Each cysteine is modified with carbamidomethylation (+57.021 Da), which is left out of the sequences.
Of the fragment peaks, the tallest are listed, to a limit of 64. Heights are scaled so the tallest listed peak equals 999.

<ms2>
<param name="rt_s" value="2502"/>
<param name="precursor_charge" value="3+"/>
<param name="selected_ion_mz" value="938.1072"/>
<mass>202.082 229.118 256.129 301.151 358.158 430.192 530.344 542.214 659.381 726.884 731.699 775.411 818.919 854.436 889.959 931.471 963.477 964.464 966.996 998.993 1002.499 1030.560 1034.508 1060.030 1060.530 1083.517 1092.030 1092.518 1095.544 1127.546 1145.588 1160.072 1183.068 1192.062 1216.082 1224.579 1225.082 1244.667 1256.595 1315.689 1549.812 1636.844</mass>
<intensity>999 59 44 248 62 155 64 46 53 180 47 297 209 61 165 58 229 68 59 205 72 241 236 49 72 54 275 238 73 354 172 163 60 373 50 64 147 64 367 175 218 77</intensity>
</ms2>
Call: SNVEEADAAM[Oxidation]AASPHAVDGNTVELK[GG]R, confident
PTMs: oxidation on M10 and a diglycine remnant of ubiquitin on K25
Formula: C114H186N36O45S
Calculated monoisotopic mass: 2811.3093 Da
Mass error: -3.4 ppm
Backbone bonds with an ion: 19 of 25
From protein: Heterogeneous nuclear ribonucleoprotein A0 (Hnrnpa0, Q9CX86)
Residues: 56-81
Taxon: Mus musculus
Specificity: one end was not made by the enzyme
Order not fixed by the main ion series: S1-N2, G19-V22, L24-R26
Fragment assignments:
  202.082 b2
  1192.062 y22^2
  1256.595 y23^2
  1127.546 y21^2
  775.411 y13^2
  1092.030 y20^2
  301.151 b3
  1030.560 y8
  1034.508 y19^2
  963.477 y17^2
  1549.812 y13
  818.919 y14^2
  998.993 y18^2
  726.884 y12^2
  1315.689 y11
  1145.588 y9
  889.959 y16^2
  1160.072 y22-CH4SO^2
  430.192 b4
  1636.844 y14
  1095.544 y21-CH4SO^2
  1060.530 y20-CH4SO^2 isotope
  530.344 y3
  1244.667 y10
  358.158 int. VEE
  854.436 y15^2
  1183.068 y22-H2O^2
  229.118 int. VE
  966.996 y18-CH4SO^2
  931.471 y17-CH4SO^2
  1083.517 y20-NH3^2
  659.381 y4
  1060.030 y20-CH4SO^2
  542.214 b5-NH3
  256.129 int. ASP

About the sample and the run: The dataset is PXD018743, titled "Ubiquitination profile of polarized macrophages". Sample: Mus musculus. The sample: material: macrophages; treatment: lipopolysaccharide; extract: K-ε-GG ubiquitin remnant peptide enrichment. Enzyme used for proteolysis: trypsin. The spectra come from Q Exactive, and fragmentation was by HCD.